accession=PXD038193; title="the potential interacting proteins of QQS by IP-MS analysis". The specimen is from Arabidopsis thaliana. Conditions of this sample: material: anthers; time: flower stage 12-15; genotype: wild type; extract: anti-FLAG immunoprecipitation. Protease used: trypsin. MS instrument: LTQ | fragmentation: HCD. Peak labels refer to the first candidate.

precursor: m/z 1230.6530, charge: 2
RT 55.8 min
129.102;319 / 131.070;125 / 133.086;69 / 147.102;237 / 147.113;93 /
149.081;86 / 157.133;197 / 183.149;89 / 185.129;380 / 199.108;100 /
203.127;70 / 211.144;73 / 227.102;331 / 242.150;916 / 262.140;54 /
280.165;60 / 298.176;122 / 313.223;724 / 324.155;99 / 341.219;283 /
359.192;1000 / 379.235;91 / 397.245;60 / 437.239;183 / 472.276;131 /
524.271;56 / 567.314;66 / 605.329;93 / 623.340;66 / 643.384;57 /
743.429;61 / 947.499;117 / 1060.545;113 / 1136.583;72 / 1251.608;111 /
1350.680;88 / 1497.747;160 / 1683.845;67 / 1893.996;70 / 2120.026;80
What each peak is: y1 (147.113), y2 (262.140), y3 (359.192), y4 (472.276), y7 (743.429), y10 (1136.583), y11 (1251.608), y12 (1350.680), y13 (1497.747), y15 (1683.845), y17 (1893.996), y17^2+ (947.499), y19^2+ (1060.545), b2 (185.129), b3 (242.150), b4 (341.219), b6 (567.314), y1-18 (129.102), a2 (157.133), a4 (313.223), internal PL-28 (183.149), internal PE-28 (199.108), internal PL (211.144), internal PE (227.102), internal PLS-18 (280.165), internal PLS (298.176), internal PEP (324.155), internal PLSV (397.245), internal PEPL (437.239), internal PEPLS (524.271), internal PEPLSV (623.340), internal PLSVFV (643.384)
Top hit: AIGVPEPLSVFVDTYETGLIPDK
Confidence: high
PTMs: none
Chemical formula: C114H178N24O36
Bond coverage: 14 of 22
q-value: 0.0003
Measured neutral mass: 2459.291 Da
Termini: one end was not made by the enzyme
Order not shown by the fragments: A1-I2, P5-E6, P7-L8, S9-V10, T14-E16, T17-L19